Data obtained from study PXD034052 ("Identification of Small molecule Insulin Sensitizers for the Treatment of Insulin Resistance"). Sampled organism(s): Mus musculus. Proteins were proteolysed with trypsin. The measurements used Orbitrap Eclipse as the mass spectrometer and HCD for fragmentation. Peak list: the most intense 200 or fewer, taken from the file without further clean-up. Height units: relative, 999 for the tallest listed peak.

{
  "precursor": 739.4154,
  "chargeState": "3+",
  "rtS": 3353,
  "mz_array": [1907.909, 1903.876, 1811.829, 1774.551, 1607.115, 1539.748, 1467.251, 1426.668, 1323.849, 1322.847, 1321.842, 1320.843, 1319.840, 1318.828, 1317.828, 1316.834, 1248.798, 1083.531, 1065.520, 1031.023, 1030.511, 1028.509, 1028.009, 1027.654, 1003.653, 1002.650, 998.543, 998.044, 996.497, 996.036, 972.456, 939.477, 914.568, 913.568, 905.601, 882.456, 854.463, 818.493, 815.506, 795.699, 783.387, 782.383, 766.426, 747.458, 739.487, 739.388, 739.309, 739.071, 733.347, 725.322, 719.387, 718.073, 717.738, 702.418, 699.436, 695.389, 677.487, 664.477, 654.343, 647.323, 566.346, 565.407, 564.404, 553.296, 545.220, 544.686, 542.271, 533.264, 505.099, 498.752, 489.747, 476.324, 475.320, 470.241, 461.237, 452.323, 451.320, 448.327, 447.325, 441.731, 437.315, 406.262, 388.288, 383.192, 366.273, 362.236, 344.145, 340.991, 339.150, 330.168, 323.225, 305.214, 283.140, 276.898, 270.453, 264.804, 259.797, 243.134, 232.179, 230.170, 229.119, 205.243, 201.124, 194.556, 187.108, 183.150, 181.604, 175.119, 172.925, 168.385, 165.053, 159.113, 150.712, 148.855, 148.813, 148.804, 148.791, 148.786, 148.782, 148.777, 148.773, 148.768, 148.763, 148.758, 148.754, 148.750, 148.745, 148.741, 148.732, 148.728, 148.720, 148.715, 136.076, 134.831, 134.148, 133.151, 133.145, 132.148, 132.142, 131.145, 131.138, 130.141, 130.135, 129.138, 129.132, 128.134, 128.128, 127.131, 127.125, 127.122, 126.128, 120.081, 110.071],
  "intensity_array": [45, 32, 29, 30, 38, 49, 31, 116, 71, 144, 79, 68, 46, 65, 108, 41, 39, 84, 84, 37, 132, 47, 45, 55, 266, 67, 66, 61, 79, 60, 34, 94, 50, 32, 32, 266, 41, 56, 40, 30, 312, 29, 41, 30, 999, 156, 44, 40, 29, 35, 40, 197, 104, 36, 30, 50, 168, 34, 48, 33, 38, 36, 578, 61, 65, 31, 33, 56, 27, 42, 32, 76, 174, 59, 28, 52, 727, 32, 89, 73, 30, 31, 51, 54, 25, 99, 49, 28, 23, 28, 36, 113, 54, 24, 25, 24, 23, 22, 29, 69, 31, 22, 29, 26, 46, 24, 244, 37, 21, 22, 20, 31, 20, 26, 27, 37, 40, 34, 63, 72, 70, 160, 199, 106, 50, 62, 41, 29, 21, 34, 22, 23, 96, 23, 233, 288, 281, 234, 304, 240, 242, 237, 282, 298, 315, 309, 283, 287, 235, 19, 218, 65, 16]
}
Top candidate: (tmtpro)-TM(ox)TEVGGSVEDLILK(tmtpro)
ID confidence: 99%
PTMs: a TMTpro tag on the N-terminus, oxidation on M2 and a TMTpro tag on K15 | Theoretical neutral mass: 2215.2267 Da | Mass error: -1.0 ppm | Matched intensity: 51% | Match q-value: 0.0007 | Protein: Cathepsin D (Ctsd, P18242) | Location: 35-49 | Organism: Mus musculus | Observed mass: 2215.224 Da
Labelled peaks:
mz,ion
126.128,reporter ion
127.122,reporter ion
127.125,reporter ion
127.131,reporter ion
128.128,reporter ion
128.134,reporter ion
129.132,reporter ion
129.138,reporter ion
130.135,reporter ion
130.141,reporter ion
131.138,reporter ion
131.145,reporter ion
132.142,reporter ion
132.148,reporter ion
133.145,reporter ion
133.151,reporter ion
134.148,reporter ion
305.214,cleaved tag
330.168,int(TEV)
344.145,int(VED)
406.262,b(1)
451.320,y(1)
452.323,y(1) isotope
553.296,b(2)
564.404,y(2)
565.407,y(2) isotope
654.343,b(3)
677.487,y(3)
719.387,b(4)-CH4SO
783.387,b(4)
854.463,a(5)
882.456,b(5)
905.601,y(5)
939.477,b(6)
996.497,b(7)
1065.520,b(8)-H2O
1083.531,b(8)
1426.668,b(11)
1539.748,b(12)